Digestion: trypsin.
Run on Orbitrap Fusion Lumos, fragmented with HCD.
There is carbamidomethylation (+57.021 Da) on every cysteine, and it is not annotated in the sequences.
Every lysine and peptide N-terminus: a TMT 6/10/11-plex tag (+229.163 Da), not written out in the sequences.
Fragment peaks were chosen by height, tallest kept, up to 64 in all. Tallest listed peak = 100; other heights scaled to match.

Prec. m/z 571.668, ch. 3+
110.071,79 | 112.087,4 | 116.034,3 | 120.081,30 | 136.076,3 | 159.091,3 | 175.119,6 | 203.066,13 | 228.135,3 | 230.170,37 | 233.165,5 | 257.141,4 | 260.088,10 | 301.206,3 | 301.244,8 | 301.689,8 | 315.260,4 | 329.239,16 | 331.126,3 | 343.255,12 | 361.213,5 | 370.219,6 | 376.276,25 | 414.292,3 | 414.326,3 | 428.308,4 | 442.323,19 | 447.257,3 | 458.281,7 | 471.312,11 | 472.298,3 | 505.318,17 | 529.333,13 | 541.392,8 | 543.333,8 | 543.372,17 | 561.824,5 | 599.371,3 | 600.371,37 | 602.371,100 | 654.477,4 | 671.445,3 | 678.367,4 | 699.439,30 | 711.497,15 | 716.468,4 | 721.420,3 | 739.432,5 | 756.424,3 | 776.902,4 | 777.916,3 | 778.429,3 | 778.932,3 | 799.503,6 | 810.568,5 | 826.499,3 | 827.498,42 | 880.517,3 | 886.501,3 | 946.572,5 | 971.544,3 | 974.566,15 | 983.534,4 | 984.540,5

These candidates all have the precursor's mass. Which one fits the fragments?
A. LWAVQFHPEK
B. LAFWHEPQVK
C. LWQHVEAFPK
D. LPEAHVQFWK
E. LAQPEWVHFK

Best fit: A

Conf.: 99%
Assigned peaks:
* 376.276 = y1
* 505.318 = y2
* 602.371 = y3
* 301.689 = y3^2
* 739.432 = y4
* 370.219 = y4^2
* 886.501 = y5
* 343.255 = b1
* 529.333 = b2
* 600.371 = b3
* 699.439 = b4
* 827.498 = b5
* 974.566 = b6
* 721.420 = y4-H2O
* 361.213 = y4-H2O^2
* 315.260 = a1
* 671.445 = a4
* 799.503 = a5
* 946.572 = a6
* 228.135 = internal VQ
* 110.071 = immonium H
* 120.081 = immonium F
* 159.091 = immonium W
* 230.170 = tag ion